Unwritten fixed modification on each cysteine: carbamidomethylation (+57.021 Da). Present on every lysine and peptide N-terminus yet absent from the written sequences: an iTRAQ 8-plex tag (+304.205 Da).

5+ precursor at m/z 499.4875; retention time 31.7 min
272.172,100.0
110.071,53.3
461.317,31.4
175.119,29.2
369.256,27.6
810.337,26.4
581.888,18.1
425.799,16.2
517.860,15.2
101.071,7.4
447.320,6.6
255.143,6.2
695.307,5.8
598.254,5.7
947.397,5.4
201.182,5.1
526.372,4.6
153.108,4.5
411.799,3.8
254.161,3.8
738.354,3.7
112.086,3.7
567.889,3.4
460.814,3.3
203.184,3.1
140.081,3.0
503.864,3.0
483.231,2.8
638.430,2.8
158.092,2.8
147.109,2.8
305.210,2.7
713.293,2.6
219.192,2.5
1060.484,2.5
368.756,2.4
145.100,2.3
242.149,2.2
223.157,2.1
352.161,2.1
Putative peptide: KLALQLHPDRNPDDPR (0.99)
Chemical formula: C95[13C]14H181N33[15N]2O31
Theoretical neutral mass: 2492.4073 Da
Precursor mass error: -2.5 ppm
Share of listed intensity explained: 77%
Observed mass: 2492.401 Da
Order not shown by the fragments: H7-D14
Marked peaks: 272.17 (y2); 110.07 (immonium H); 461.32 (b3(2+)); 175.12 (y1); 369.26 (b1(2+)); 581.89 (b5(2+)); 425.80 (b2(2+)); 517.86 (b4(2+)); 101.07 (immonium Q); 255.14 (y2-NH3); 695.31 (y6-H2O); 254.16 (y2-H2O); 112.09 (immonium R-NH3); 483.23 (int(PDRN)); 638.43 (b6(2+)); 158.09 (y1-NH3); 305.21 (intact tag); 242.15 (int(LQ))

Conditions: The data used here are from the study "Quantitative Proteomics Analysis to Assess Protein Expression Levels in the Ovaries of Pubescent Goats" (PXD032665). The origin of the sample is Capra hircus. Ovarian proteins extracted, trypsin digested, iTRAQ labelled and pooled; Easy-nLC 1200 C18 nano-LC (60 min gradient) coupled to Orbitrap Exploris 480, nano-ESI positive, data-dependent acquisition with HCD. Experimental condition: strain: Anhui white goat; material: ovary; itraq mix: prepubertal and pubertal ovaries. For digestion, trypsin was used.